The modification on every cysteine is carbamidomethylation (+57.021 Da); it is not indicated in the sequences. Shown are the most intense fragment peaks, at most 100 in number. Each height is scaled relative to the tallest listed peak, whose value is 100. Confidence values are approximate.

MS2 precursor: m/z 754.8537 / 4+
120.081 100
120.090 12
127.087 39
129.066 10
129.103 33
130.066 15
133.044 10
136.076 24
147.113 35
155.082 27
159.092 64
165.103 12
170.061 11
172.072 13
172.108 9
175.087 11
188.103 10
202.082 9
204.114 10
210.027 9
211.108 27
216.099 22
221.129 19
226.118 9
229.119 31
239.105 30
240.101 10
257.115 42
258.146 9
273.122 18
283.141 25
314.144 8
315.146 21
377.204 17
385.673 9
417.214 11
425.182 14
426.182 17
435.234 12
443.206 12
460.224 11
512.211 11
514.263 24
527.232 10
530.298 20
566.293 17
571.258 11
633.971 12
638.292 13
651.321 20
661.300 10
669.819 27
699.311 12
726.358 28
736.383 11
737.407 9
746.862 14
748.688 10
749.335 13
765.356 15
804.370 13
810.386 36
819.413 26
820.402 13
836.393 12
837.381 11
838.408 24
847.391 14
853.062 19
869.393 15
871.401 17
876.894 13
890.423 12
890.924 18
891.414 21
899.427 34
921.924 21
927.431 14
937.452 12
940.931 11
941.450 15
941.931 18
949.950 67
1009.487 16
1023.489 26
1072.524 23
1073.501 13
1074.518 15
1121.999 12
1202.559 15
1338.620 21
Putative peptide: [Delta:H(2)C(2)]-ETWQQGNTFTCSVLHEGLHNHHTEK
Match confidence: 90%
Other contenders: none close
Calculated mass: 3015.3682 Da | Error: +5.8 ppm | Explained intensity: 53% | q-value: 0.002 | Order not fixed by the main ion series: E1-T2, W3-Q4, G6-T8, S12-V13, H15-E16, G17-H19, T23-E24
Marked peaks:
120.081	imm(F)
129.103	y1-H2O
130.066	y2-NH3²⁺
133.044	imm(C(cam))
147.113	y1
159.092	imm(W)
172.072	GN internal
188.103	NT-CO internal
216.099	NT internal
229.119	a2
239.105	b2-H2O
257.115	b2
258.146	y2-H2O
273.122	GNT internal
314.144	QQG internal
315.146	WQ internal
377.204	y3
425.182	b3-H2O
443.206	y7-NH3²⁺
460.224	CSVL internal
514.263	y4
571.258	b4
651.321	y5
661.300	y11-NH3²⁺
669.819	y11²⁺
699.311	b5
726.358	y12²⁺
765.356	y6
819.413	y14²⁺
890.423	y15-H2O²⁺
890.924	y15-NH3²⁺
899.427	y15²⁺
941.450	y16-NH3²⁺
949.950	y16²⁺
1023.489	y17²⁺
1072.524	y9
1338.620	y11

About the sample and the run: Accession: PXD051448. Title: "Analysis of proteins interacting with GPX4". The specimen is from Homo sapiens. Digestion enzyme: trypsin. The instrument in this experiment was LTQ Orbitrap; ions were fragmented by HCD.